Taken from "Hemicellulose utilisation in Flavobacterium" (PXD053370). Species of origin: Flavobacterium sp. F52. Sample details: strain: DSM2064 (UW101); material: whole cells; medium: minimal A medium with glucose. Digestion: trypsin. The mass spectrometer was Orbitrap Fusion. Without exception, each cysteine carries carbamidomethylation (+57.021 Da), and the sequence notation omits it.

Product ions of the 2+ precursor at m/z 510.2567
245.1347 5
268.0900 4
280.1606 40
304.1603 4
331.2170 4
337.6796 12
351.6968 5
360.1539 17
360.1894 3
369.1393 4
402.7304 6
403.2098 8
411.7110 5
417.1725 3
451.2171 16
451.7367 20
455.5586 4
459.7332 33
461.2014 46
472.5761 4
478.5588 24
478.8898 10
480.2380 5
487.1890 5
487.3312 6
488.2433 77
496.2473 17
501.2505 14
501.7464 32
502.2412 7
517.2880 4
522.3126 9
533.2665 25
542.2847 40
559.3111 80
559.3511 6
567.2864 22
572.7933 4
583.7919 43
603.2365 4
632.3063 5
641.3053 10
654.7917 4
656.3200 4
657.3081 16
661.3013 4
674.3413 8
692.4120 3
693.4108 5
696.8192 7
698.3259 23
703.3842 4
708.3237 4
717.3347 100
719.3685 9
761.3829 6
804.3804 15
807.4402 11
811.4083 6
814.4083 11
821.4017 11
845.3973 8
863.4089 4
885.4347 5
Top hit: TPFDPMRR, probability 99%
PTMs: none
Calculated monoisotopic mass: 1018.5018 Da
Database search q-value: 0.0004
Neutral mass: 1018.499 Da
Order not fixed by the main ion series: P5-M6
Identified fragments: y4++ = 280.1606, y2 = 331.2170, y5++ = 337.6796, PFD internal = 360.1539, y7-NH3++ = 451.2171, y7++ = 459.7332, b4 = 461.2014, prec-H2O++ = 501.2505, prec-NH3++ = 501.7464, y4-NH3 = 542.2847, y4 = 559.3111, y5-H2O = 656.3200, y5-NH3 = 657.3081, y5 = 674.3413, y6-NH3 = 804.3804, y6 = 821.4017, b7 = 845.3973